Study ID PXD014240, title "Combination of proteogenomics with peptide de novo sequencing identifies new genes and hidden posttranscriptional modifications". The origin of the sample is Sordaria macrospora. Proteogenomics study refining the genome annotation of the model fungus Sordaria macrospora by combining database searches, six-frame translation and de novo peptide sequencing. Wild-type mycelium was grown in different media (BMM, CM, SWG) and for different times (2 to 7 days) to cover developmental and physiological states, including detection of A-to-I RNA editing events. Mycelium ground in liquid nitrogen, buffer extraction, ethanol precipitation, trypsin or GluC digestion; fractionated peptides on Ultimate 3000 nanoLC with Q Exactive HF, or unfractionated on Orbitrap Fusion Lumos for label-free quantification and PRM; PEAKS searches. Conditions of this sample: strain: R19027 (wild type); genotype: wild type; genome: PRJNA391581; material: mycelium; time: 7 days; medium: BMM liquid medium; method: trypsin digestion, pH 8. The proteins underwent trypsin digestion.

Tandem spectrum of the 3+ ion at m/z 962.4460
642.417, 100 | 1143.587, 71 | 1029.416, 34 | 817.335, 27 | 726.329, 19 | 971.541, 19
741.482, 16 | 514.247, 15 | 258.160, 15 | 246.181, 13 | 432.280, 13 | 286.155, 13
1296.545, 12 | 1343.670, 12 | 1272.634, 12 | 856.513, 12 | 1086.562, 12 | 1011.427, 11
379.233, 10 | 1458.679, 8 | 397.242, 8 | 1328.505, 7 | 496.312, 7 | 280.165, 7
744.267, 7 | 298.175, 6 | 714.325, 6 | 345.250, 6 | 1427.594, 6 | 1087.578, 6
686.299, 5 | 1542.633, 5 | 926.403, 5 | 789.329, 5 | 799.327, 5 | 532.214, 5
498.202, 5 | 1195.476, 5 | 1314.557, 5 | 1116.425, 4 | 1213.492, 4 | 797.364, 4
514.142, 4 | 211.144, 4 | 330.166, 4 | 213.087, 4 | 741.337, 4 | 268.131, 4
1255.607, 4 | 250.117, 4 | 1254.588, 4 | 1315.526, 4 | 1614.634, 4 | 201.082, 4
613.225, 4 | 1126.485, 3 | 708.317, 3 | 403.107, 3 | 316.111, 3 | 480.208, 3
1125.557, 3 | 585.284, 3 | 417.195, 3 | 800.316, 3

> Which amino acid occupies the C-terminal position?
K, lysine.

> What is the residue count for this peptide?
27 amino acid residues.

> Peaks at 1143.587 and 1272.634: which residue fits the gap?
Taking the difference yields 129.047, in agreement with glutamate (E), residue mass 129.043.

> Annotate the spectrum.
246.181	y2
345.250	y3
432.280	y4
642.417	y6
741.482	y7
856.513	y8
971.541	y9
1086.562	y10
1143.587	y11
1272.634	y12
1343.670	y13
1458.679	y14
286.155	b2
417.195	b3
532.214	b4
686.299	b6
817.335	b7
1029.416	b9
1126.485	b10
1213.492	b11
1314.557	b12
1542.633	b14
1125.557	y11-H2O
1255.607	y12-NH3
799.327	b7-H2O
1195.476	b11-H2O
1296.545	b12-H2O
258.160	a2
211.144	int(PL)
213.087	int(PD)
280.165	int(PLS-H2O)
298.175	int(PLS)
316.111	int(DAE)
330.166	int(TLD)
397.242	int(VPLS)
403.107	int(GDDD)
496.312	int(PLSVV)
514.247	int(PSTLD)
585.284	int(PSTLDA)

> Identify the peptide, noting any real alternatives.
WVMDGPMPDPSTLDAEGDDDVPLSVVK
Confidence: 99%
Alternative assignments: none close

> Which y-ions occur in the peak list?
y2, y3, y4, y6, y7, y8, y9, y10, y11, y12, y13 and y14.

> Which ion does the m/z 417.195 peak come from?
The ion b3 gives the peak at m/z 417.195; it corresponds to the first 3 residues (WVM), charge 1+.